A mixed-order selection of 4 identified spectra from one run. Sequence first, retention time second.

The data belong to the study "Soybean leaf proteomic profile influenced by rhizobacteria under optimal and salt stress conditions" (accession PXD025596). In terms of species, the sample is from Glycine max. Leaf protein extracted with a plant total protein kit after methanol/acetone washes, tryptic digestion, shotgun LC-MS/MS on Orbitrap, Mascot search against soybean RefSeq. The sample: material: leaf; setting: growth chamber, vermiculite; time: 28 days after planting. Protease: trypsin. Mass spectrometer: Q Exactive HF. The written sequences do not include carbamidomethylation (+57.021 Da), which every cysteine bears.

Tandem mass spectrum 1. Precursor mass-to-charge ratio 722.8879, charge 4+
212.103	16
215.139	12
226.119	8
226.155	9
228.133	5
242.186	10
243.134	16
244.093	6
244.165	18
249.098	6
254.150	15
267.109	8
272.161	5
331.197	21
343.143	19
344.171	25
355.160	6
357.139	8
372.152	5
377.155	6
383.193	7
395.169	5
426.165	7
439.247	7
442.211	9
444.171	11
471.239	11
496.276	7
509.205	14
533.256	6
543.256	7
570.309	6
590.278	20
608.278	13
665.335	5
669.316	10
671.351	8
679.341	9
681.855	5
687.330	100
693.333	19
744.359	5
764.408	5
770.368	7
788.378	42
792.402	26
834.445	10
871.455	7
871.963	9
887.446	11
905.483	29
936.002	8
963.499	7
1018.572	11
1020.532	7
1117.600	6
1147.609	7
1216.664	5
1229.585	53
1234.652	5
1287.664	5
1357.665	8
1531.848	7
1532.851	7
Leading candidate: ALNEQHVLLEGTLLKPNMVTPGSDSPK
Reliability: 99%
Other candidates: none
Peak annotations:
244.165,y2
331.197,y3
533.256,y5
590.278,y6
687.330,y7
344.171,y7++
788.378,y8
887.446,y9
1229.585,y12
679.341,y13++
871.455,y17++
693.333,b6
792.402,b7
905.483,b8
1018.572,b9
1147.609,b10
1531.848,b14
226.155,y2-H2O
669.316,y7-H2O
770.368,y8-H2O
1287.664,b12-H2O
665.335,a6
764.408,a7
212.103,internal-PN
215.139,internal-TL
228.133,internal-LN
242.186,internal-LK
243.134,internal-LE
244.093,internal-NE
254.150,internal-GTL-H2O
272.161,internal-GTL
343.143,internal-PNM
357.139,internal-PGSD
372.152,internal-NEQ
377.155,internal-EQH-H2O
395.169,internal-EQH
442.211,internal-PNMV
444.171,internal-PGSDS
471.239,internal-KPNM
543.256,internal-PNMVT
871.963,y17++ iso1
1532.851,b14 iso1
RT: 103.1 min

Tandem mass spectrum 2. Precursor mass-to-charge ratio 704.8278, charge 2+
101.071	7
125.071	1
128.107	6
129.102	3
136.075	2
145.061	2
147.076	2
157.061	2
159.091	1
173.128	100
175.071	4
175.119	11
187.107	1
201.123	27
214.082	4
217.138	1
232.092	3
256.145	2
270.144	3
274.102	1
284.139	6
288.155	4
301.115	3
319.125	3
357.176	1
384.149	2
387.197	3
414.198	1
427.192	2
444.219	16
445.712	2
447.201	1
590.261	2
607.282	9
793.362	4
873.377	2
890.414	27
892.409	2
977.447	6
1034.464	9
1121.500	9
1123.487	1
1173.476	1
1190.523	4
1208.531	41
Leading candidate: TVSSGSPWYGPDR
Reliability: 99%
Other candidates: none
Peak annotations:
175.119,y1
387.197,y3
444.219,y4
607.282,y5
793.362,y6
890.414,y7
445.712,y7++
977.447,y8
1034.464,y9
1121.500,y10
1208.531,y11
201.123,b2
288.155,b3
427.192,y4-NH3
590.261,y5-NH3
1190.523,y11-H2O
270.144,b3-H2O
357.176,b4-H2O
414.198,b5-H2O
173.128,a2
145.061,internal-SG
147.076,internal-SS-CO
157.061,internal-SS-H2O
175.071,internal-SS
187.107,internal-VS
214.082,internal-SSG-H2O
232.092,internal-SSG
256.145,internal-PW-CO
284.139,internal-PW
319.125,internal-SSGS
447.201,internal-PWY
136.075,imm. Y
159.091,imm. W
RT: 68.1 min

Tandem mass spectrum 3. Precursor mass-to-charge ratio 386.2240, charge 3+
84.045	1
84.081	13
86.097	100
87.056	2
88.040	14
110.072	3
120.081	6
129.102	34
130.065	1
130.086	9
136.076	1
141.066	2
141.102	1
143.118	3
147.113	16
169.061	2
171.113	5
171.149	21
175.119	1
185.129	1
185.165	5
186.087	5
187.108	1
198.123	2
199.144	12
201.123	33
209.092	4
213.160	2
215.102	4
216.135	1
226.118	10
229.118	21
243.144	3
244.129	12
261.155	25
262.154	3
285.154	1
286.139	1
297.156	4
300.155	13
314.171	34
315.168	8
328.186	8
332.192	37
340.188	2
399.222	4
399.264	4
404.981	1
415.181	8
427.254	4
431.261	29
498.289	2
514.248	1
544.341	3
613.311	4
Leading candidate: VVDLADIVANK
Reliability: 99%
Other candidates: none
Peak annotations:
147.113,y1
261.155,y2
332.192,y3
431.261,y4
216.135,y4++
544.341,y5
199.144,b2
314.171,b3
427.254,b4
498.289,b5
129.102,y1-H2O
130.086,y1-NH3
243.144,y2-H2O
244.129,y2-NH3
315.168,y3-NH3
171.149,a2
143.118,internal-VA-CO
171.113,internal-VA
185.129,internal-LA
185.165,internal-IV-CO
186.087,internal-AN
187.108,internal-VD-CO
201.123,internal-DL-CO
213.160,internal-IV
215.102,internal-VD
229.118,internal-DL
285.154,internal-VAN
300.155,internal-DLA
328.186,internal-VDL
399.222,internal-VDLA
415.181,internal-DLAD
84.081,imm. K-NH3
86.097,imm. L/I
87.056,imm. N
88.040,imm. D
RT: 98.6 min

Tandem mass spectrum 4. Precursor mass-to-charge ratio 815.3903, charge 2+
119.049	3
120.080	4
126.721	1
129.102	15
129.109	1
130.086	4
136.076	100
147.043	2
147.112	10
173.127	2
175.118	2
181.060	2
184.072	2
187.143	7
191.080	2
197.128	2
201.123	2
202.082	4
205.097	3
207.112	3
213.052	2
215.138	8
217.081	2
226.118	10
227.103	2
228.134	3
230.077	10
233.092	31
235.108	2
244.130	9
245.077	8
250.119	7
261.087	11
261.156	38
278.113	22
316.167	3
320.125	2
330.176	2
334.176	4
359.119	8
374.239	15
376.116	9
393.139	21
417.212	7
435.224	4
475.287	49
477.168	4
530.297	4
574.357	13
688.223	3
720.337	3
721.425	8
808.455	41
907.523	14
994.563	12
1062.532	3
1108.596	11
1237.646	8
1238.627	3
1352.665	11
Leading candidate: YNDENSVSFVTLNK
Reliability: 99%
Other candidates: none
Peak annotations:
147.112,y1
261.156,y2
374.239,y3
475.287,y4
574.357,y5
721.425,y6
808.455,y7
907.523,y8
994.563,y9
1108.596,y10
1237.646,y11
1352.665,y12
278.113,b2
393.139,b3
129.102,y1-H2O
130.086,y1-NH3
244.130,y2-NH3
261.087,b2-NH3
376.116,b3-NH3
250.119,a2
173.127,internal-VT-CO
184.072,internal-NS-H2O
187.143,internal-TL-CO
197.128,internal-TL-H2O
201.123,internal-VT
202.082,internal-NS
207.112,internal-SF-CO
215.138,internal-TL
217.081,internal-DE-CO
228.134,internal-LN
230.077,internal-ND
235.108,internal-SF
245.077,internal-DE
316.167,internal-VSF-H2O
334.176,internal-VSF
359.119,internal-NDE
435.224,internal-SFVT
120.080,imm. F
136.076,imm. Y
RT: 86.7 min